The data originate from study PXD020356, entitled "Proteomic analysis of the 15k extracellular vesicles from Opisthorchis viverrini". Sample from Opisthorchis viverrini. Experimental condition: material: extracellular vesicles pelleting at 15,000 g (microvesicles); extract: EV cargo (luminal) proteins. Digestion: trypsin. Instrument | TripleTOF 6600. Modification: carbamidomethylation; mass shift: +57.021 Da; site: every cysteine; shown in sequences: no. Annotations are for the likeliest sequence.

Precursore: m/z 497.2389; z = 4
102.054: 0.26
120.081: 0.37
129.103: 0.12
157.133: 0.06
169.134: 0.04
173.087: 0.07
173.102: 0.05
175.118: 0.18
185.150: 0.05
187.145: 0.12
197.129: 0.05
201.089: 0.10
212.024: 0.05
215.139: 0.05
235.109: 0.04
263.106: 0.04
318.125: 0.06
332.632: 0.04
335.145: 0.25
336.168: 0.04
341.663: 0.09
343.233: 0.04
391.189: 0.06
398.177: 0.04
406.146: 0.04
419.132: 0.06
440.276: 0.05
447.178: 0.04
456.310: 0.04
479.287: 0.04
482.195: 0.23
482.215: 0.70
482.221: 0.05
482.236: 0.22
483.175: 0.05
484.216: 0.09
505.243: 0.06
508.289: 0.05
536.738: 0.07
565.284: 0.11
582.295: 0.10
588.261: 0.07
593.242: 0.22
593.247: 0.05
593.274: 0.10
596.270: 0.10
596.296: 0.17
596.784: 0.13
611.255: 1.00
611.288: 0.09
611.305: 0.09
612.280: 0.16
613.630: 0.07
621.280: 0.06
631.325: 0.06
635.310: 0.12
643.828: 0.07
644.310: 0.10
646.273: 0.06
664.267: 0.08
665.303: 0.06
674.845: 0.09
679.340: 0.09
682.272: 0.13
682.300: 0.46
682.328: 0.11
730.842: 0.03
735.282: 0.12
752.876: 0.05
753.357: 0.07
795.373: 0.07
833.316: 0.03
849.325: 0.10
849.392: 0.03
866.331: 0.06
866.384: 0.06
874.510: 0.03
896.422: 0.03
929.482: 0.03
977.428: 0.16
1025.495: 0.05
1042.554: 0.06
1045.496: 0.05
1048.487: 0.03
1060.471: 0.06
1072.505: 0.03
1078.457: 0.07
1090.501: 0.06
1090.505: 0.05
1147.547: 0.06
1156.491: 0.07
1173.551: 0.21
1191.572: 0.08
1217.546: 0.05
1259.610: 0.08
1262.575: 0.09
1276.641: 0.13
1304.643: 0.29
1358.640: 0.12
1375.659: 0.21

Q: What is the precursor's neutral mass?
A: The calculation (m/z − 1.00728) × 4 returns 1984.926 Da.

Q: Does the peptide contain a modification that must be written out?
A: No, none to report.

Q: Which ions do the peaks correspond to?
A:
102.054: immonium E
120.081: immonium F
175.118: y1
197.129: int(IT-H2O)
215.139: int(IT)
235.109: a2
263.106: b2
318.125: y2-NH3
335.145: y2
343.233: int(KIT)
391.189: b3
482.215: y3
505.243: b4
593.247: y4-H2O
596.296: b10++
611.255: y4
613.630: y15+++
643.828: b11-H2O++
644.310: b11-NH3++
674.845: y11-H2O++
679.340: b12-H2O++
682.300: y5
735.282: b6
752.876: b13++
795.373: y6
849.325: b7
896.422: y7
977.428: b8
1072.505: b9-H2O
1090.505: b9
1173.551: b10-H2O
1191.572: b10
1276.641: a11
1304.643: b11
1358.640: b12-NH3
1375.659: b12

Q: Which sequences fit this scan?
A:
* FDKNDDNKITLAEFCR 0.99

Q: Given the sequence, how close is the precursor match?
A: The calculated m/z equals 497.2401; accordingly, the error equals -2.4 ppm.

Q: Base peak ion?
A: m/z 611.255 corresponds to y4, i.e. the last 4 residues (EFCR), charge 1+.

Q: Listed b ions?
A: b2, b3, b4, b6, b7, b8, b9, b10, b11, b12 and b13.